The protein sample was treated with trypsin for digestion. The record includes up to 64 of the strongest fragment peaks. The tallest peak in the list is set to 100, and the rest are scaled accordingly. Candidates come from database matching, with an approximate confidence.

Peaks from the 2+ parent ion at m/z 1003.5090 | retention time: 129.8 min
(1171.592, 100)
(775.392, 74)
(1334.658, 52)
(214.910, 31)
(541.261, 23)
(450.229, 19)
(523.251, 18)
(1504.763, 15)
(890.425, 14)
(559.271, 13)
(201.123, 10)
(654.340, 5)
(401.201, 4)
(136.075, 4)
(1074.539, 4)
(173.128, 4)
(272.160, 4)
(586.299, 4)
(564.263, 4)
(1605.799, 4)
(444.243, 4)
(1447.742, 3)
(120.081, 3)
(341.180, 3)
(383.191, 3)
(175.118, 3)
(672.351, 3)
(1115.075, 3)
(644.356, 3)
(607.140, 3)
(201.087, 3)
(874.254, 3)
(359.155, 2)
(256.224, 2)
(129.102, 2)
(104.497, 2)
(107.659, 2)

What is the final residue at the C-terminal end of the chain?
Arginine (R)

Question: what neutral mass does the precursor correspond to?
2005.003 Da. Working: subtract the proton mass 1.00728 from the m/z, then multiply by 2.

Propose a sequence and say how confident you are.
SIAETGIYPAIDPLDSTSR
Chance of being right: 99%

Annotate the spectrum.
{"1171.59": "y(11)", "775.39": "y(7)", "1334.66": "y(12)", "541.26": "b(6)-H2O", "450.23": "y(4)", "1504.76": "y(14)", "890.43": "y(8)", "559.27": "b(6)", "201.12": "b(2)", "654.34": "b(7)-H2O", "401.20": "b(4)", "136.08": "Imm-Y", "1074.54": "y(10)", "173.13": "a(2)", "272.16": "b(3)", "586.30": "y(11)(2+)", "1605.80": "y(15)", "1447.74": "y(13)", "383.19": "b(4)-H2O", "175.12": "y(1)", "672.35": "b(7)", "644.36": "a(7)", "201.09": "int AE", "359.16": "int AETG"}

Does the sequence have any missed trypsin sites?
The peptide contains none.

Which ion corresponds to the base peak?
The m/z 1171.592 peak is y(11), meaning the last 11 residues (PAIDPLDSTSR), charge 1+.

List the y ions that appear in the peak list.
y1, y4, y7, y8, y10, y11, y12, y13, y14 and y15.

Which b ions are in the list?
b2, b3, b4, b6 and b7.